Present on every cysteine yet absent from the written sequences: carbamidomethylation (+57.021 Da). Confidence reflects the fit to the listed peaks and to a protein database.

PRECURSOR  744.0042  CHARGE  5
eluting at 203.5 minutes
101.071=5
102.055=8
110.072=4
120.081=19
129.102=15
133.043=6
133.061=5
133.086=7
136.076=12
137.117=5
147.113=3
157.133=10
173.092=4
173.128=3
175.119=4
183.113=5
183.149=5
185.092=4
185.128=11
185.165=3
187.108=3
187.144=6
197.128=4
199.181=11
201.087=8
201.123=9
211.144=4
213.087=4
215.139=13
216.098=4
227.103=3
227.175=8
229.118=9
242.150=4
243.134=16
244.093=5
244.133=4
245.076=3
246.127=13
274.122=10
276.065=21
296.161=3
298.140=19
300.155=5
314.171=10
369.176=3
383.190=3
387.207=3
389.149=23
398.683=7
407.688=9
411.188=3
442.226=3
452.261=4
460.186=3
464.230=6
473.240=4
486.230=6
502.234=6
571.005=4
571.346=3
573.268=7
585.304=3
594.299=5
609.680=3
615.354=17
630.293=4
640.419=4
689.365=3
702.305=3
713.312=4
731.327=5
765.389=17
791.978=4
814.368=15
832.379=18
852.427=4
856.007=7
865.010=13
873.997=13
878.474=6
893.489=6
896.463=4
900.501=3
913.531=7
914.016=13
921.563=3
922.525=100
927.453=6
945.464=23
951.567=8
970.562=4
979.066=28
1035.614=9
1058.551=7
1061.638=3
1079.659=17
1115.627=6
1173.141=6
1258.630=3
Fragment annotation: {"y8": 951.567, "y9 +K": 1079.659, "y15 2+": 873.997, "y16 2+ +P": 922.525, "y16 3+": 615.354, "y17 2+ +L": 979.066, "y18 2+ +I": 1035.614, "y19 2+ +C": 1115.627, "y20 2+ +D": 1173.141, "b2 +KD": 244.133, "b5 +GNA": 486.230, "b6 +S": 573.268, "b7 +G": 630.293, "b8 +T": 731.327, "b9 +T": 832.379, "b10 +L": 945.464, "b10 2+": 473.240, "b11 +L": 1058.551, "b12 2+ +E": 594.299, "b13 +A": 1258.630, "y2-H2O": 244.093, "y2-NH3": 245.076, "y9-H2O": 1061.638, "y16-H2O 2+": 913.531, "y16-NH3 2+": 914.016, "y17-NH3 2+": 970.562, "b2-NH3": 227.103, "b8-H2O": 713.312, "b9-H2O": 814.368, "b9-H2O 2+": 407.688, "b10-H2O": 927.453, "b10-H2O 2+": 464.230, "b12-H2O 2+": 585.304, "int AL-CO": 157.133, "int EA-CO": 173.092, "int LP-CO": 183.149, "int AL": 185.128, "int TL-CO": 187.144, "int TL-H2O": 197.128, "int LL-CO": 199.181, "int EA": 201.087, "int LD-CO": 201.123, "int LP": 211.144, "int TL": 215.139, "int ASG": 216.098, "int LL": 227.175, "int LD": 229.118, "int LQ": 242.150, "int LE": 243.134, "int CI-CO": 246.127, "int CI": 274.122, "int DC": 276.065, "int PPT": 296.161, "int ALD": 300.155, "int LEA": 314.171, "int CIL": 387.207, "int LDC": 389.149, "int PPTR": 452.261, "int ALDC": 460.186, "int LDCI": 502.234, "Q immonium": 101.071, "E immonium": 102.055, "C(cam) immonium": 133.043}
Best hit: KDGNASGTTLLEALDCILPPTRPTDKPLRLPLQD (prob. 0.99)
Chemical formula: C161H271N45O53S
Monoisotopic mass: 3714.9615 Da
Precursor error: +6.2 ppm
Bond coverage: 18 of 33
Order taken from the database: K1-D2, G3-A5, P20-D25, P27-D34

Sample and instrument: Sample organism: Homo sapiens. Experimental condition: material: breast tumour tissue (FFPE) spiked with super-SILAC mix. Precursors were fragmented using HCD.